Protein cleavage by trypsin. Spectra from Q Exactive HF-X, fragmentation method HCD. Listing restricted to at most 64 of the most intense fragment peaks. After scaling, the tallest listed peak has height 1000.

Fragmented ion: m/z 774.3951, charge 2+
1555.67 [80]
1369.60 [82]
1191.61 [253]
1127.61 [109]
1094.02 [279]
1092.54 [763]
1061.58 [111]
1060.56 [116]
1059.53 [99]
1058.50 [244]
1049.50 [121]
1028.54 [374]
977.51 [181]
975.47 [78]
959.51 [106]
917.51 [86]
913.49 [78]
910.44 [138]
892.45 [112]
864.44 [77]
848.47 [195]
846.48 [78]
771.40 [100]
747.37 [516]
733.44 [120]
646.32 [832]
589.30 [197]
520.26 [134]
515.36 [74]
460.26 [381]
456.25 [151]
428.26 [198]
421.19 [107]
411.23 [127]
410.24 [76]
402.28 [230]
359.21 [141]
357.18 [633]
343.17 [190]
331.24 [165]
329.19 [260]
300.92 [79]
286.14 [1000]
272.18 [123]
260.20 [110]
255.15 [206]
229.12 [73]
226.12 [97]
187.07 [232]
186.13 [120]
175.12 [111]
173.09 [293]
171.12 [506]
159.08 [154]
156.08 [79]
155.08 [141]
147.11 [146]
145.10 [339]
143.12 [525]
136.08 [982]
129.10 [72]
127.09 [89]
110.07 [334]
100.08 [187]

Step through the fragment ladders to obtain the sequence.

Precursor record: m/z 774.3951 | charge 2+ | neutral mass 1546.776 Da.

y series, C-terminal end first, starting from the mass of water plus a proton (19.018):
y1 147.11: +128.09 = K
y2 260.20: +113.09 = L/I
y3 331.24: +71.04 = A
y4 402.28: +71.04 = A
y5 515.36: +113.08 = L/I
y7 733.44: +218.08 = a gap that could be A + M(+15.99), or M + S
y8 848.47: +115.03 = D
y9 977.51: +129.04 = E
y10 1092.54: +115.03 = D
y11 1191.61: +99.07 = V
Spacing between the final y ion and MH+: 356.17 = a stretch that the mass alone does not identify

The b series goes from the N-terminus, and its starting value is a proton (1.007):
b2 171.12: +170.11 = a gap that could be A + V, or G + L/I
b3 286.14: +115.02 = D
b4 357.18: +71.04 = A
b5 456.25: +99.07 = V

From these steps alone: <170.11>DAVDED<218.08>LAALK. L is written for L/I.

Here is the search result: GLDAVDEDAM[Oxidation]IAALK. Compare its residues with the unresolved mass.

The gap of 170.11 is GL, calculated 170.106.
The gap of 218.08 is AM[Oxidation], calculated 218.073.
Calculated mass 1546.755 Da; observed 1546.776 Da.

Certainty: confident, 99%
Peak assignments: 147.11 -> y1 | 260.20 -> y2 | 331.24 -> y3 | 402.28 -> y4 | 515.36 -> y5 | 733.44 -> y7 | 848.47 -> y8 | 977.51 -> y9 | 1092.54 -> y10 | 1191.61 -> y11 | 171.12 -> b2 | 286.14 -> b3 | 357.18 -> b4 | 456.25 -> b5 | 129.10 -> y1-18 | 1028.54 -> y10-64 | 1127.61 -> y11-64 | 143.12 -> a2 | 329.19 -> a4 | 428.26 -> a5